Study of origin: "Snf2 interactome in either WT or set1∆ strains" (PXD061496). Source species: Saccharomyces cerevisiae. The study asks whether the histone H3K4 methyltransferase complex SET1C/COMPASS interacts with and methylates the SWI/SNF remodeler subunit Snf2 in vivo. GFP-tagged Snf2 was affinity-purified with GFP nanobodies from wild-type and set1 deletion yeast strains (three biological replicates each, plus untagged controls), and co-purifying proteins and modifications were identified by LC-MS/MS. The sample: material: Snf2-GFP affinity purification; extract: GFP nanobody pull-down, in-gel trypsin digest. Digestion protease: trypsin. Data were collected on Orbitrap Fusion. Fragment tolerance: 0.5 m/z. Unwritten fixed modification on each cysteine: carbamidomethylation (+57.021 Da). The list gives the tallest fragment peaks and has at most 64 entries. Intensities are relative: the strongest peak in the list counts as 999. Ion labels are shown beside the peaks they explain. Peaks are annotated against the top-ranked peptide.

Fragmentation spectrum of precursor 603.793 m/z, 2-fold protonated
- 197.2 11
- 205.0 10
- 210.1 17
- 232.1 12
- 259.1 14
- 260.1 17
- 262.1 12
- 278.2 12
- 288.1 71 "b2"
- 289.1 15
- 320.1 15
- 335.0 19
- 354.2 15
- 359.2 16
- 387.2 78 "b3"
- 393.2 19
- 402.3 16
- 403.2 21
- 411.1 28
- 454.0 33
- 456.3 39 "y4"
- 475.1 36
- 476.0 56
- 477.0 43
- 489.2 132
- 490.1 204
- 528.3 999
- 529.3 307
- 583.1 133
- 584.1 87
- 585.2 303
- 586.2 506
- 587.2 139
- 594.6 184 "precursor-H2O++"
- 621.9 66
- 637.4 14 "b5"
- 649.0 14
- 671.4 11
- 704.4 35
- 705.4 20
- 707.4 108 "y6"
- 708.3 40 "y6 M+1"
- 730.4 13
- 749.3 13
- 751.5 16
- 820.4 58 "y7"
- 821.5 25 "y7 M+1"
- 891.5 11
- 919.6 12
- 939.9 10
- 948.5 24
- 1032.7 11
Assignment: (+27.99)-CVVIHNGSHR - 35%